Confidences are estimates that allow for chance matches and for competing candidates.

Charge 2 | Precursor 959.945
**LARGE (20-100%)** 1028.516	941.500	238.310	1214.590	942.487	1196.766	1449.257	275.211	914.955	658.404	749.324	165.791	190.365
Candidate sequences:
* C[Carbamidomethyl]TEEGKWSPELPVC[Carbamidomethyl]AR	60%
Fragment assignments: y9 (1028.52) | y8 (941.50) | y10 (1214.59)

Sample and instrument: The sample material stems from Rattus norvegicus. Recorded for this sample: treatment: vehicle (DMSO); dose: 0 µM (1% DMSO); time: 24 h. The proteins were cleaved with trypsin. MS instrument: Q Exactive.